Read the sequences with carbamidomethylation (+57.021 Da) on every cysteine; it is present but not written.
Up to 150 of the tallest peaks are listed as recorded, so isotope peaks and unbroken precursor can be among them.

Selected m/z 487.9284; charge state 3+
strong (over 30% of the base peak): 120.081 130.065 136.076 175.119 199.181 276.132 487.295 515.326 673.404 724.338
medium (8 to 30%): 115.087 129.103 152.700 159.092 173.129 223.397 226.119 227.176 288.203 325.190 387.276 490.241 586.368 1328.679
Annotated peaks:
175.119,y1 +R
288.203,y2 +L
387.276,y3 +V
515.326,y4 +Q
586.368,y5 +A
673.404,y6 +S
276.132,b2 +QF
120.081,immonium F
Hits:
1. QFAAEEISAQVLR: 99%
Elemental formula: C64H104N18O21 | Monoisotopic mass: 1460.7623 Da | Error: +0.7 ppm | Intensity explained: 44% | Bond coverage: 7 of 12 | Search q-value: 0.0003 | Order not shown by the fragments: Q1-F2, A3-I7

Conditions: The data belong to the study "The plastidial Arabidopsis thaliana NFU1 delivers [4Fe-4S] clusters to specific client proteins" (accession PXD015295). The sample is from Arabidopsis thaliana. Recorded for this sample: material: seedlings; time: 14 days; extract: anti-GFP co-immunoprecipitate. The digestion used trypsin. MS instrument: Q Exactive. Where isotope peaks gave a fragment's charge, it was converted to its singly charged m/z.